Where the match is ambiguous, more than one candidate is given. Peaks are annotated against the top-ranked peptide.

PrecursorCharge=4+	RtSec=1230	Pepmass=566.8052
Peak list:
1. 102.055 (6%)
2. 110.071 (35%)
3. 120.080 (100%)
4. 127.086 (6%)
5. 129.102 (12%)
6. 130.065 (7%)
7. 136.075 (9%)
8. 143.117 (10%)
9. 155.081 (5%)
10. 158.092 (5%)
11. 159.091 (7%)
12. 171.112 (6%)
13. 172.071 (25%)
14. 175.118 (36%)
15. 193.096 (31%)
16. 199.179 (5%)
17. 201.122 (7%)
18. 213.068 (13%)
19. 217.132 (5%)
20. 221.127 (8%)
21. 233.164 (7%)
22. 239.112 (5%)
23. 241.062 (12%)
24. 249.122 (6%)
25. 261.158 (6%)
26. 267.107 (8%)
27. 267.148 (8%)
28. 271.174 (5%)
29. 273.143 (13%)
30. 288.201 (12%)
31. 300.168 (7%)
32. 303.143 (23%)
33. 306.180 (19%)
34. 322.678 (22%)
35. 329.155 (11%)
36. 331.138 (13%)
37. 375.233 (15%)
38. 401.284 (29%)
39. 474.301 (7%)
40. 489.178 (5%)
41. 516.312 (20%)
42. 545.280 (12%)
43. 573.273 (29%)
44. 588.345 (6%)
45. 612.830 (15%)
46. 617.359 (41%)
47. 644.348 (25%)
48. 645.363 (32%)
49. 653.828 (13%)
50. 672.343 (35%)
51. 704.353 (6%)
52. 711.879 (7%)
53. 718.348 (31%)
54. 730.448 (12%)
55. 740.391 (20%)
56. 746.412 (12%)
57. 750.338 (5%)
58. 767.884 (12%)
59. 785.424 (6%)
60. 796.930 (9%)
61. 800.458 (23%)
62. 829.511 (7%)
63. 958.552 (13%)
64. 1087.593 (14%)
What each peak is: 175.12 [y1+]; 288.20 [y2+]; 401.28 [y3+]; 516.31 [y4+]; 617.36 [y5+]; 730.45 [y6+]; 829.51 [y7+]; 958.55 [y8+]; 1087.59 [y9+]; 612.83 [y10++]; 711.88 [y12++]; 740.39 [y13++]; 796.93 [y14++]; 329.16 [b3+]; 573.27 [b5+]; 672.34 [b6+]; 785.42 [b7+]; 653.83 [b12++]; 718.35 [b13++]; 767.88 [b14++]; 158.09 [y1-NH3+]; 271.17 [y2-NH3+]; 545.28 [a5+]; 644.35 [a6+]; 127.09 [internal GP-CO]; 143.12 [internal LG-CO]; 155.08 [internal GP]; 171.11 [internal LG]; 239.11 [internal TH]; 267.11 [internal HE]; 102.06 [immonium E]; 110.07 [immonium H]; 120.08 [immonium F]
Suggested sequence: GDRPFVLGPTHEEVITDLIR
Match confidence: 99%
Other candidates: nothing close
Mods: none
Share of listed intensity explained: 62%
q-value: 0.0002
Neutral mass: 2263.192 Da
Order not fixed by the main ion series: G1-R3, P4-F5, P9-T10

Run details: enzyme=trypsin. How were the spectra acquired? On Q Exactive HF, using HCD.